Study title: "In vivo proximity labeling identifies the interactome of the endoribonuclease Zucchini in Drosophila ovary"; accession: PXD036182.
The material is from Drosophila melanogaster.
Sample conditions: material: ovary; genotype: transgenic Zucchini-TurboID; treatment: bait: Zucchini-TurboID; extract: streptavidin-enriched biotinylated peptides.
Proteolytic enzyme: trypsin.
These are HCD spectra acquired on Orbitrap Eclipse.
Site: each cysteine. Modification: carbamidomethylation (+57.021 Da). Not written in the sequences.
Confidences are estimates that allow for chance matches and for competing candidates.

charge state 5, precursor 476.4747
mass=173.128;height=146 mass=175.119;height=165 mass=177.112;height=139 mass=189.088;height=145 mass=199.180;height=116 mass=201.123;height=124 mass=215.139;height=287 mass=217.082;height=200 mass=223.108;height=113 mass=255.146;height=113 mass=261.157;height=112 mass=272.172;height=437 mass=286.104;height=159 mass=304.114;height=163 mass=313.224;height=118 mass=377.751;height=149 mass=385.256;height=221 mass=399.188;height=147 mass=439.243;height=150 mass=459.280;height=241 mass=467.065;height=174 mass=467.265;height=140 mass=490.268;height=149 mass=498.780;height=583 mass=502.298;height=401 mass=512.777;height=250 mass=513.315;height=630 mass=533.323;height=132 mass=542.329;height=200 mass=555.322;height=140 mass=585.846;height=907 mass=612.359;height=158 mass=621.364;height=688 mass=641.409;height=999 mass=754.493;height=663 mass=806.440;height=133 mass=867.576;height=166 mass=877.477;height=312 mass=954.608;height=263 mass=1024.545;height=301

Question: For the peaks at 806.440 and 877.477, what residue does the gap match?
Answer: A difference of 71.037 is observed; it matches alanine (A), residue mass 71.037.

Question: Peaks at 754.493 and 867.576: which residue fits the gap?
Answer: They sit 113.083 apart, and that matches leucine or isoleucine (L/I) (residue mass 113.084).

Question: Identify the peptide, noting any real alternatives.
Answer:
1. KLAKSYDAFLASESLIKQIPR, 0.99

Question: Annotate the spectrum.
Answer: 641.409 -> y5, 585.846 -> y10²⁺, 621.364 -> y11²⁺, 754.493 -> y6, 513.315 -> y4, 272.172 -> y2, 877.477 -> b8, 1024.545 -> b9, 954.608 -> y8, 512.777 -> b9²⁺, 385.256 -> y3, 217.082 -> internal-SE, 542.329 -> y9²⁺, 867.576 -> y7, 175.119 -> y1, 304.114 -> internal-SES, 286.104 -> internal-SES-H2O, 612.359 -> y11-H2O²⁺, 439.243 -> b8²⁺, 377.751 -> y6²⁺, 173.128 -> internal-SL-CO, 189.088 -> internal-SE-CO, 806.440 -> b7, 533.323 -> y9-H2O²⁺, 201.123 -> internal-SL, 313.224 -> b3, 255.146 -> y2-NH3

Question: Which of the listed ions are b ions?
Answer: b3, b7, b8 and b9.

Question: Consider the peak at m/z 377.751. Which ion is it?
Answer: mz=377.751; ion=y6²⁺; description=the last 6 residues (IKQIPR), charge 2+

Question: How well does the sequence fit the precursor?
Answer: The calculated m/z equals 476.4747; accordingly, the error equals +0.1 ppm.